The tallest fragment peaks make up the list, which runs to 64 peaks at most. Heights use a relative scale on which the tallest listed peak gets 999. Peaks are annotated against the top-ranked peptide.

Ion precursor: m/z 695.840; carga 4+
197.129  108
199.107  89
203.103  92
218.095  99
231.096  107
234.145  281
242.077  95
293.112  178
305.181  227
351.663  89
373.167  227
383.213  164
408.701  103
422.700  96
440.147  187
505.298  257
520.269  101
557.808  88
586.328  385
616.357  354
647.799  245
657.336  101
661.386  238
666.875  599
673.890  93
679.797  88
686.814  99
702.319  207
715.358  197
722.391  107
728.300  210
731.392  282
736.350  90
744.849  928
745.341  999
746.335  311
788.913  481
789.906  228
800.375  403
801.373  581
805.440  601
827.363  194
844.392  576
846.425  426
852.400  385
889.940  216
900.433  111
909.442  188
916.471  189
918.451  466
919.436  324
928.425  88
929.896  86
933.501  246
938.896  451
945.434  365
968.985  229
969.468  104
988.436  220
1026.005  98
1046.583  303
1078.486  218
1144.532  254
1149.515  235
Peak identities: 234.145 -> y2 +SK, 305.181 -> y3 +A, 505.298 -> y5 +SL, 661.386 -> y7 +GV, 805.440 -> y9 +GS, 933.501 -> y10 +Q, 1046.583 -> y11 +L, 616.357 -> y13^2 +GK, 666.875 -> y14^2 +T, 731.392 -> y15^2 +E, 788.913 -> y16^2 +D, 846.425 -> y17^2 +D, 889.940 -> y18^2 +S, 918.451 -> y19^2 +G, 968.985 -> y20^2 +T, 373.167 -> b6^2, 844.392 -> b7 +V, 422.700 -> b7^2, 945.434 -> b8 +T, 916.471 -> y10-NH3, 722.391 -> y15-H2O^2, 909.442 -> y19-H2O^2, 728.300 -> b6-NH3, 827.363 -> b7-NH3, 928.425 -> b8-NH3, 203.103 -> internal-ET-CO, 231.096 -> internal-ET, 293.112 -> internal-YE
Possible peptides:
1. (carb)-SKGHYEVTGSDDETGKLQGSGVSLASK, firm, 98%
PTMs: carbamylation on the N-terminus
Formula: C115H186N34O46
Bond coverage: 16 of 26
Measured neutral mass: 2779.331 Da

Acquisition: The sample was taken from Homo sapiens. Sample conditions: strain: LoVo. Protein cleavage by trypsin. Spectra were acquired by HCD fragmentation.